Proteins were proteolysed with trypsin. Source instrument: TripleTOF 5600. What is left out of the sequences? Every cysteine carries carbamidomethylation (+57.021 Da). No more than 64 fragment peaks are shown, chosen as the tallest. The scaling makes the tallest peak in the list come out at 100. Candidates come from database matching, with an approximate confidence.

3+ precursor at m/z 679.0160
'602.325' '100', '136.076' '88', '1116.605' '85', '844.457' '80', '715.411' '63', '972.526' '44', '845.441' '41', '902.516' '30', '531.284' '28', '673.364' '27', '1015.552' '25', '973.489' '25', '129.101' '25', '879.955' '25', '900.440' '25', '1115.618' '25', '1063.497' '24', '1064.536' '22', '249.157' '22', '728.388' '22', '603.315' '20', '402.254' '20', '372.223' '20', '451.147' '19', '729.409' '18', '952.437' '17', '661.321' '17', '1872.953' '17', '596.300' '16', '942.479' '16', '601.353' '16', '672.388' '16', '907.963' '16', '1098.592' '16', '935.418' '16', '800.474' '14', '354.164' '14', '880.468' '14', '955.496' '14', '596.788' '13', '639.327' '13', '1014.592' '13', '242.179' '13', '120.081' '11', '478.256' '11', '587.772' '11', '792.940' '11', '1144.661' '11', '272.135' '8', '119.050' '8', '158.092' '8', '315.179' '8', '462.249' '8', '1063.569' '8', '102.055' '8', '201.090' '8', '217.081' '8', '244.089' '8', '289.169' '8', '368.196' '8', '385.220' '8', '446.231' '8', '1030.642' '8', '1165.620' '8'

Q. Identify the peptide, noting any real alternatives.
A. YGDDLRNTKQEIAELNR
Confidence: firm, 99%

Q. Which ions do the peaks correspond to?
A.
m/z 102.055: imm. E
m/z 136.076: imm. Y
m/z 158.092: y1-NH3
m/z 272.135: y2-NH3
m/z 385.220: y3-NH3
m/z 451.147: b4
m/z 531.284: y4
m/z 587.772: b10-NH3++
m/z 596.300: b10++
m/z 602.325: y5
m/z 715.411: y6
m/z 792.940: y13++
m/z 844.457: y7
m/z 907.963: y15++
m/z 935.418: b8
m/z 955.496: y8-NH3
m/z 972.526: y8
m/z 1063.497: b9